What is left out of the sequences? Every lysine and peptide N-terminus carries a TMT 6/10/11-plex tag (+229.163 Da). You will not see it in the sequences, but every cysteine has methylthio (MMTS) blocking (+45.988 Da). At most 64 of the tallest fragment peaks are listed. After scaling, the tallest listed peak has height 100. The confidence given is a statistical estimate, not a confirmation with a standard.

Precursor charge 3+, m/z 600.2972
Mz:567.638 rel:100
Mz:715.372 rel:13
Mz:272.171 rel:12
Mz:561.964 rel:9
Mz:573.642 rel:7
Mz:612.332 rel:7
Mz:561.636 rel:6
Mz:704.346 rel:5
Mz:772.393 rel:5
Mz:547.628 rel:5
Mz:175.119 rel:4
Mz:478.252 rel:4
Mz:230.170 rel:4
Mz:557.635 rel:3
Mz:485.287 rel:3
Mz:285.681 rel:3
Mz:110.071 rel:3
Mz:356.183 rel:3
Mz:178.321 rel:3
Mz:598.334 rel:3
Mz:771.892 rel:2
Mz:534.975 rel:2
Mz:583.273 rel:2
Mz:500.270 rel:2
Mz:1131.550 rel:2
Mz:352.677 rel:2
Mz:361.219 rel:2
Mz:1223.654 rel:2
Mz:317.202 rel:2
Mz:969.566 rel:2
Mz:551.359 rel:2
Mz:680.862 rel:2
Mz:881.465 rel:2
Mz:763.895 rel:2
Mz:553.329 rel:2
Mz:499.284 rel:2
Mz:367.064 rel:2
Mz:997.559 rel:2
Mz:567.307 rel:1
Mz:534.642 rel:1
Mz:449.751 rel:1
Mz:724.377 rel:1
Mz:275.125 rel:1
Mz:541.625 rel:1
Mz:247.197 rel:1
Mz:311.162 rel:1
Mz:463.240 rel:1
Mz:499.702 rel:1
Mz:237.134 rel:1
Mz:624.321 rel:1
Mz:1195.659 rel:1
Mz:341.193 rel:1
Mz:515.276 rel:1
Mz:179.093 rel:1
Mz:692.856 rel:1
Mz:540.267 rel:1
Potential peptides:
1) SPRPGSSVPEHS(ph)PR 0.99
Modified residues: phosphorylation on S12; Precursor error: -1.6 ppm; Cleavages seen: 8 of 13; Protein: Serine/threonine-protein kinase ULK1 (Ulk1, O70405); Position in protein: 532-545; Organism: Mus musculus; Neutral mass: 1797.870 Da
Fragment assignments: 110.071: immonium H | 175.119: y1 | 230.170: whole tag | 272.171: y2 | 285.681: b3 2+ | 317.202: b1 | 341.193: y3-H3PO4 | 352.677: y6-H3PO4 2+ | 449.751: b7 2+ | 478.252: y4-H3PO4 | 499.284: b8 2+ | 553.329: b3-NH3 | 567.638: prec-H3PO4 3+ | 612.332: b10 2+ | 680.862: b11 2+ | 692.856: y13-H3PO4 2+ | 704.346: y6-H3PO4 | 715.372: b12-H3PO4 2+ | 763.895: b13-H3PO4 2+ | 881.465: b7-NH3 | 969.566: a8 | 997.559: b8 | 1131.550: y11-H3PO4 | 1195.659: a10 | 1223.654: b10

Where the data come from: Sample from Mus musculus. Experimental condition: strain: C57BL/6J; material: quadriceps muscle; extract: TiO2 phosphopeptide enrichment (acetyl-lysine flow-through); sex: female; mixed groups: young, aged, aged + Corylin, pooled reference. Digested with trypsin. Spectra were acquired on Orbitrap Fusion Lumos.